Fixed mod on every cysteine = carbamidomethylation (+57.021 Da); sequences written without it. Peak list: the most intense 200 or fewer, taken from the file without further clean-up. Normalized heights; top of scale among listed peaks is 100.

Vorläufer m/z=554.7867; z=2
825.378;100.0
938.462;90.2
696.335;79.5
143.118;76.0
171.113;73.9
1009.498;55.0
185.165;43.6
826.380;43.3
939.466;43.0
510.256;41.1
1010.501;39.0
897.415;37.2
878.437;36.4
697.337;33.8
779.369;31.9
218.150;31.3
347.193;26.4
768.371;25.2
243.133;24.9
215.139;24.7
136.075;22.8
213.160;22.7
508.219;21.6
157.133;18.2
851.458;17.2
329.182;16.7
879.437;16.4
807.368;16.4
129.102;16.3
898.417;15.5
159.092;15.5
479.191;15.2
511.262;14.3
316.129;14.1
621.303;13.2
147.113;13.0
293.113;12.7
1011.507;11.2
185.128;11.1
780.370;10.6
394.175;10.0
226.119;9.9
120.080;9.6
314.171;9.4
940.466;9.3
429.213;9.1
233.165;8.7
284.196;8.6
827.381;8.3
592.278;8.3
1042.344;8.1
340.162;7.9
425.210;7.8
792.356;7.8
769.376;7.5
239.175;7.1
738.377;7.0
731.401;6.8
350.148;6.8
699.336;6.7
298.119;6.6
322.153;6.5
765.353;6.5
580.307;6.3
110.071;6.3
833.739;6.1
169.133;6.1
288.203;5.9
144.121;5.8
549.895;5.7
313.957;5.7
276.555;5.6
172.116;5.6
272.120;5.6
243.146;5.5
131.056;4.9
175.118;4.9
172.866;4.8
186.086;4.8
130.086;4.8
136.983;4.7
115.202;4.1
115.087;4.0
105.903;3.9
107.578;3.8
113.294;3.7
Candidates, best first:
- VAIEWYEAK (0.99)
PTMs: none; Calculated mass: 1107.5601 Da; Precursor mass error: -1.1 ppm; Intensity explained: 65%; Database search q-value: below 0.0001; Protein: Valine--tRNA ligase (valS, A5FHM0); Protein positions: 613-621; Taxon: Flavobacterium johnsoniae; Stretches of unproven order: none
Fragment matches: 825.38 y6+, 938.46 y7+, 696.34 y5+, 143.12 a2+, 171.11 b2+, 1009.50 y8+, 826.38 y6+ isotope, 939.47 y7+ isotope, 510.26 y4+, 697.34 y5+ isotope, 218.15 y2+, 347.19 y3+, 243.13 internal IE, 215.14 internal IE-CO, 136.08 Y immonium, 157.13 internal AI-CO, 329.18 y3-H2O+, 807.37 y6-H2O+, 129.10 y1-H2O+, 159.09 W immonium, 479.19 internal EWY, 511.26 y4+ isotope, 316.13 internal EW, 147.11 y1+, 293.11 internal YE, 185.13 internal AI, 314.17 internal AIE, 940.47 y7+ 2nd isotope, 429.21 internal IEW, 284.20 b3+, 827.38 y6+ 2nd isotope, 592.28 internal IEWY, 340.16 y5-NH3++, 350.15 internal WY, 298.12 internal EW-H2O, 322.15 internal WY-CO, 144.12 a2+ isotope, 172.12 b2+ isotope, 130.09 y1-NH3+
Probably co-isolated: VLEFLNCSK [z=2] - 213.16 b2+, 394.18 y3+, 508.22 y4+, 621.30 y5+, 768.37 y6+, 897.42 y7+, 1010.50 y8+

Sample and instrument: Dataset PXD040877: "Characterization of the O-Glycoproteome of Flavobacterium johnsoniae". Sample origin: Flavobacterium johnsoniae UW101. Recorded for this sample: strain: UW101; extract: SDS-PAGE gel bands, trypsin digest. The peptides result from digestion with trypsin. These spectra were measured on Orbitrap Fusion Lumos.